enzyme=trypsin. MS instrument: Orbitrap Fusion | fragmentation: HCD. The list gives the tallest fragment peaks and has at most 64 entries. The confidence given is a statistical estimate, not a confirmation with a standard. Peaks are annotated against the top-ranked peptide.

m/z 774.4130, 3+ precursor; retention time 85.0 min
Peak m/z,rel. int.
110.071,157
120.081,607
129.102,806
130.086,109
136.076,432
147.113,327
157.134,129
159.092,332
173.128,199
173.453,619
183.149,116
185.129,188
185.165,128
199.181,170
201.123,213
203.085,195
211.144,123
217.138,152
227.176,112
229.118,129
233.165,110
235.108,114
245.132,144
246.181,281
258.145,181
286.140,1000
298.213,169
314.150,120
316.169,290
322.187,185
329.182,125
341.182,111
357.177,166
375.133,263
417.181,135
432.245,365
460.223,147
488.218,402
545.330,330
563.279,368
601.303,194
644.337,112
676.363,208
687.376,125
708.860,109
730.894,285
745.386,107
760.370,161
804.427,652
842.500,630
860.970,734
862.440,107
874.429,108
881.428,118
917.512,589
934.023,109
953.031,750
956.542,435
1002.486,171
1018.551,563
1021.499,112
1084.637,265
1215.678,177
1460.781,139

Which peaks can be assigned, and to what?
| m/z | ion |
|---|---|
| 147.113 | y1 +K |
| 246.181 | y2 +V |
| 432.245 | y4 +GE |
| 545.330 | y5 +I |
| 842.500 | y8 +PTV |
| 956.542 | y9 +N |
| 1084.637 | y10 +K |
| 1215.678 | y11 +M |
| 687.376 | y13^2+ +SA |
| 1460.781 | y14 +S |
| 730.894 | y14^2+ |
| 804.427 | y15^2+ +F |
| 860.970 | y16^2+ +L |
| 917.512 | y17^2+ +I |
| 953.031 | y18^2+ +A |
| 1018.551 | y19^2+ +M |
| 286.140 | b3 +GDI |
| 417.181 | b4 +M |
| 488.218 | b5 +A |
| 601.303 | b6 +I |
| 129.102 | y1-H2O |
| 130.086 | y1-NH3 |
| 258.145 | a3 |
| 460.223 | a5 |
| 157.134 | AI-CO internal |
| 173.128 | TV-CO internal |
| 185.129 | AI internal |
| 199.181 | IL-CO internal |
| 201.123 | TV internal |
| 203.085 | MA internal |
| 217.138 | IM-CO internal |
| 227.176 | IL internal |
| 229.118 | DI internal |
| 235.108 | FS internal |
| 245.132 | IM internal |
| 298.213 | AIL internal |
| 316.169 | IMA internal |
| 120.081 | immonium F |

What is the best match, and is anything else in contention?
GDIMAILFSSAMKNPTVIGEVK
Confidence: 99%

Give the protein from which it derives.
Phosphomannomutase / phosphoglucomutase (SMUL_2488, A0AA86DYX0, Sulfurospirillum multivorans), residues 256 to 277.

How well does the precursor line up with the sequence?
m/z (calc) = 774.4130; error = 0.0 ppm.

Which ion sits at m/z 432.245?
The signal at m/z 432.245 is annotated y4: the last 4 residues (GEVK), charge 1+.

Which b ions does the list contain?
b3, b4, b5 and b6.